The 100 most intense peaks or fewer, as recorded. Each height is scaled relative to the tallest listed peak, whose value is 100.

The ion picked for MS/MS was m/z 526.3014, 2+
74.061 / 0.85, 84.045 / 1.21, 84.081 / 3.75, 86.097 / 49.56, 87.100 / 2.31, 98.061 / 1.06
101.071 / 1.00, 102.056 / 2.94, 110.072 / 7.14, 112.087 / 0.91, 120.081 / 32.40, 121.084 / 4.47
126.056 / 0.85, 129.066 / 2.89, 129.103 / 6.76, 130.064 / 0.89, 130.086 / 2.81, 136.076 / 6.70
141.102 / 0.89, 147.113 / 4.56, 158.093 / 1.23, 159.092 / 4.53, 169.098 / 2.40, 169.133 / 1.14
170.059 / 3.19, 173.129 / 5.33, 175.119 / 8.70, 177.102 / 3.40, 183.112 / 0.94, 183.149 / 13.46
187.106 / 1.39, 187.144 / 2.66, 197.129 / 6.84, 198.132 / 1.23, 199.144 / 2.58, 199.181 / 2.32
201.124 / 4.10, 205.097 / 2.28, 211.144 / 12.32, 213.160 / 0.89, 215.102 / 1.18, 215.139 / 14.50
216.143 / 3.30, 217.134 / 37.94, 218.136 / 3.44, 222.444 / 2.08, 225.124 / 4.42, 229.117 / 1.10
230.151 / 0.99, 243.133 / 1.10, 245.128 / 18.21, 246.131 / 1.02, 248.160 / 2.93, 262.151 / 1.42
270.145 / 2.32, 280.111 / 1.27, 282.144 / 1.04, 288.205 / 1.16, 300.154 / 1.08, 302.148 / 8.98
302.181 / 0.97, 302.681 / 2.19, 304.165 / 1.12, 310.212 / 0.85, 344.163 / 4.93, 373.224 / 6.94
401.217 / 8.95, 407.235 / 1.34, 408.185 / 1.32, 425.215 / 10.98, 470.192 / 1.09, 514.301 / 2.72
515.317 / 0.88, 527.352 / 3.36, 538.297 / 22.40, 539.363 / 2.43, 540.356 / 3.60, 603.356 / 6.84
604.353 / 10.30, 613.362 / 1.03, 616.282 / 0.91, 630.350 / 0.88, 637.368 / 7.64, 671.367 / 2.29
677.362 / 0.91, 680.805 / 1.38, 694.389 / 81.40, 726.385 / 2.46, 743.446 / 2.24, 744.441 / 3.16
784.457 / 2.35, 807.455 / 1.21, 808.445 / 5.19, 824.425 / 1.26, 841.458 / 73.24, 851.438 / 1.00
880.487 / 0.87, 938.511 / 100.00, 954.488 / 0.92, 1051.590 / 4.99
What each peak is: 175.12 -> y1 +R, 262.15 -> y2 +S, 425.22 -> y3 +Y, 538.30 -> y4 +L, 637.37 -> y5 +V, 694.39 -> y6 +G, 841.46 -> y7 +F, 938.51 -> y8 +P, 211.14 -> b2 +IP, 514.30 -> b5 +FGV, 158.09 -> y1-NH3, 408.19 -> y3-NH3, 677.36 -> y6-NH3, 824.43 -> y7-NH3, 183.15 -> a2, 1051.59 -> p, 177.10 -> int. FG-CO, 205.10 -> int. FG, 213.16 -> int. VL, 217.13 -> int. PF-CO, 245.13 -> int. PF, 302.15 -> int. PFG, 304.17 -> int. FGV, 401.22 -> int. PFGV, 86.10 -> immonium L/I, 112.09 -> immonium R-NH3, 120.08 -> immonium F, 136.08 -> immonium Y, 87.10 -> immonium L/I 13C, 121.08 -> immonium F 13C, 218.14 -> int. PF-CO 13C, 246.13 -> int. PF 13C
Likeliest peptide: IPFGVLYSR (confident)
PTMs: none; Molecular formula: C51H78N12O12; Precursor mass error: +1.9 ppm; Bond coverage: 8 of 8; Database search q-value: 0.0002; Source protein: 1,3-beta-glucan synthase (SMACR_05918, A0A8S9A113); Protein's organism: Sordaria macrospora; Neutral mass: 1050.588 Da

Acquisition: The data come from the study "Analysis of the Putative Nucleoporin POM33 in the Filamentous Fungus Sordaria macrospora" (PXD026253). The sample is from Sordaria macrospora. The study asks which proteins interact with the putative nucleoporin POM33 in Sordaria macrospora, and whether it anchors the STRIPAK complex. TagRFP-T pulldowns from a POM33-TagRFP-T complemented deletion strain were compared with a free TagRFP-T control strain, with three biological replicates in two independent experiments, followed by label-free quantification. Conditions of this sample: material: mycelium; medium: biomalt maize medium (BMM), liquid; time: 3 days growth; extract: anti-TagRFP-T pulldown, in-gel tryptic digest. Enzyme used for proteolysis: trypsin. Mass spectrometer: Q Exactive HF. Multiply charged fragments may be listed at their singly charged m/z, since the data were charge-deconvoluted.